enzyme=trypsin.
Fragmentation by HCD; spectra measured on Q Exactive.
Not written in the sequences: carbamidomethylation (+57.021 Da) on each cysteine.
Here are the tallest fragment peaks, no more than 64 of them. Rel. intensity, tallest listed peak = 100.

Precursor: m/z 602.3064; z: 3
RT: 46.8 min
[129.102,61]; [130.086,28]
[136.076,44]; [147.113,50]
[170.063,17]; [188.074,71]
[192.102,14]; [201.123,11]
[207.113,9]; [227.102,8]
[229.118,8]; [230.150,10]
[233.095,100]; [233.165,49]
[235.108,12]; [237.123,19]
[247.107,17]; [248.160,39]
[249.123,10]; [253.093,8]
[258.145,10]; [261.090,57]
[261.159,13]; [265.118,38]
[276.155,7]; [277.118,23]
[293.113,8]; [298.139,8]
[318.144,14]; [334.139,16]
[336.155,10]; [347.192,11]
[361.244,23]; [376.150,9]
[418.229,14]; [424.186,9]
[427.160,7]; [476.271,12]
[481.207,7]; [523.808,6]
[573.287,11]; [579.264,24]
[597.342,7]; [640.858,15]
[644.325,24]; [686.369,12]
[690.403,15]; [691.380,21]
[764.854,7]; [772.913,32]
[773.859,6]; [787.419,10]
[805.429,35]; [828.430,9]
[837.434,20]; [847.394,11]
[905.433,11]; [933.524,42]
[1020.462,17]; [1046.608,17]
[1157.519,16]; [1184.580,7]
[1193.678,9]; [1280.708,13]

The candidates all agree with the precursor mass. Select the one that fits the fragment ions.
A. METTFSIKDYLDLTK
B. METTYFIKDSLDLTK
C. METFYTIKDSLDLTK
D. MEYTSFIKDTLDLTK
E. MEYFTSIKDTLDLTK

D.

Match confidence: 99%
Peak labels: y_1-H2O (129.102), y_1-NH3 (130.086), imm Y (136.076), y_1 (147.113), int(LD-CO) (201.123), int(SF-CO) (207.113), int(LD) (229.118), y_2-H2O (230.150), a_2 (233.095), int(SF) (235.108), int(YT-CO) (237.123), int(YT-H2O) (247.107), y_2 (248.160), b_2 (261.090), int(YT) (265.118), int(EY) (293.113), int(TSF-H2O) (318.144), int(TSF) (336.155), y_3 (361.244), y_4 (476.271), y_9^2 (523.808), y_10^2 (597.342), y_11^2 (640.858), y_6 (690.403), y_12^2 (691.380), y_13^2 (772.913), y_7-H2O (787.419), y_7 (805.429), y_14-H2O^2 (828.430), y_14^2 (837.434), y_8 (933.524), y_9 (1046.608), y_10 (1193.678), y_11 (1280.708)
Probably co-isolated: IFEFLHDFNPEAAEK (3+), giving b_2 (261.159), y_2 (276.155), y_3 (347.192), y_4 (418.229), y_6 (644.325), y_8 (905.433), y_9 (1020.462), y_10 (1157.519)